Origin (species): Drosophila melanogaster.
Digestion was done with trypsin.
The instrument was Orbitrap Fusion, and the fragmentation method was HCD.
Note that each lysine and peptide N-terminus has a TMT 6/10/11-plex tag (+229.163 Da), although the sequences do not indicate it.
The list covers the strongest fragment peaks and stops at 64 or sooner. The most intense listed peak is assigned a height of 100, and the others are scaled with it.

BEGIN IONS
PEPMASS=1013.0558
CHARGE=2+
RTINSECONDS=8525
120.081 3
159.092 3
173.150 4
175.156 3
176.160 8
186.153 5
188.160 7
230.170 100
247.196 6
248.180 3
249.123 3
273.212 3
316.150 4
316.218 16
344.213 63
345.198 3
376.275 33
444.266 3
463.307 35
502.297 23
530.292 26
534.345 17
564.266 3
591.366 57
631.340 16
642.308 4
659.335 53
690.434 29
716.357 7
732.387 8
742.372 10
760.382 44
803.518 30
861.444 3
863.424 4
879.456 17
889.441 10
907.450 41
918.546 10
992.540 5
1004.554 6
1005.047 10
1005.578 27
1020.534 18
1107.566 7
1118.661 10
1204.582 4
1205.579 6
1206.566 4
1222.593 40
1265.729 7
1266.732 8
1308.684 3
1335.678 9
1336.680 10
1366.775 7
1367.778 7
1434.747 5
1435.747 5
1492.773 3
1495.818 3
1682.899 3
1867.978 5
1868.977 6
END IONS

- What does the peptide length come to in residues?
  It has 14 residues.

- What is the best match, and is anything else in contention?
  - NWETFISDIVGASK, 0.99

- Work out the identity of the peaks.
  immonium F: 120.081
immonium W: 159.092
tag ion: 230.170
int TF: 249.123
int ISD: 316.150
a1: 316.218
b1: 344.213
y1: 376.275
y2: 463.307
a2: 502.297
b2: 530.292
y3: 534.345
y4: 591.366
a3: 631.340
b3-NH3: 642.308
b3: 659.335
y5: 690.434
a4: 732.387
b4-H2O: 742.372
b4: 760.382
y6: 803.518
a5: 879.456
b5-H2O: 889.441
b5: 907.450
y7: 918.546
a6: 992.540
y8: 1005.578
b6: 1020.534
b7: 1107.566
y9: 1118.661
b8-H2O: 1204.582
b8-H2O isotope: 1205.579
b8: 1222.593
y10: 1265.729
y10 isotope: 1266.732
b9: 1335.678
b9 isotope: 1336.680
y11: 1366.775
y11 isotope: 1367.778
b10: 1434.747
b10 isotope: 1435.747
y12: 1495.818